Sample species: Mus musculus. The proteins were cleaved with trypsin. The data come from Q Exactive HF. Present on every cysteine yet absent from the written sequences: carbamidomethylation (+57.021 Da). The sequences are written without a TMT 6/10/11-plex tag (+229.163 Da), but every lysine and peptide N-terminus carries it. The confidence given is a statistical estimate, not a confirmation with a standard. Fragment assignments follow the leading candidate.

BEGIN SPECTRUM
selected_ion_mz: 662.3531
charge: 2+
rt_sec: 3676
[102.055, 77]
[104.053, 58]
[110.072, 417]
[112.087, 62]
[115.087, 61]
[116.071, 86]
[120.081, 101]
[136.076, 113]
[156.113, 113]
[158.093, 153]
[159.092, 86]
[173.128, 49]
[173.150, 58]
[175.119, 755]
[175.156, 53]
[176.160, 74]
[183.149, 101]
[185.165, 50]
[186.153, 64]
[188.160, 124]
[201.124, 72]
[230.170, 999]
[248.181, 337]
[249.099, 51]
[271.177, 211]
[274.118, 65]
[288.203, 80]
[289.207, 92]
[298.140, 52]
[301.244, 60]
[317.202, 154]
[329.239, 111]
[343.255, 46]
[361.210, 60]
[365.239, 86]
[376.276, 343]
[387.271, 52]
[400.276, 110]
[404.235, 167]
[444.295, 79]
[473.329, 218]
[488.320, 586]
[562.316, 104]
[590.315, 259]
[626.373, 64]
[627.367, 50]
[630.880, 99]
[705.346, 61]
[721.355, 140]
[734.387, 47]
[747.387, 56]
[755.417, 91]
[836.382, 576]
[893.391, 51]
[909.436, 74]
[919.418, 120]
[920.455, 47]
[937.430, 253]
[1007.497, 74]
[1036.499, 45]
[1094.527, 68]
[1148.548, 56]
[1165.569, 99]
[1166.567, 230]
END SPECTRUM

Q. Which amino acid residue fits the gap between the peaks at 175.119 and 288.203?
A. The gap amounts to 113.084; the matching residue is leucine or isoleucine (L/I) at residue mass 113.084.

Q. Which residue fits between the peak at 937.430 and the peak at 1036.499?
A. Measured gap 99.069 versus residue mass 99.068: a match to valine (V).

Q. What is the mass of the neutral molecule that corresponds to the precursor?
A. The m/z less the proton mass (1.00728), all multiplied by 2, is 1322.692 Da.

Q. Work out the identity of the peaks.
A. y1 at 175.119, y2 at 288.203, y3 at 387.271, y4 at 488.320, y6 at 734.387, y8 at 1007.497, b1 at 317.202, b2 at 404.235, b3 at 590.315, b4 at 721.355, b5 at 836.382, b6 at 937.430, b7 at 1036.499, y1-NH3 at 158.093, y2-NH3 at 271.177, b6-H2O at 919.418, a1 at 289.207, a3 at 562.316, a6 at 909.436, int(TV-CO) at 173.128, int(TV) at 201.124, int(SW) at 274.118, imm M at 104.053, imm R-NH3 at 112.087, imm W at 159.092, whole tag at 230.170

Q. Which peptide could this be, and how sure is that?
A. {"SSWMDTVIR": "confident, 99%"}

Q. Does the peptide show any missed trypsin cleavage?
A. Missed cleavages: none.

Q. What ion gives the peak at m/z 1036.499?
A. The peak at m/z 1036.499 is the ion b7, which here means the first 7 residues (SSWMDTV), charge 1+.

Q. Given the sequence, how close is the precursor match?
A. m/z calculated: 662.3501. Resulting error: +4.6 ppm.

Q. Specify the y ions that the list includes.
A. y1, y2, y3, y4, y6 and y8.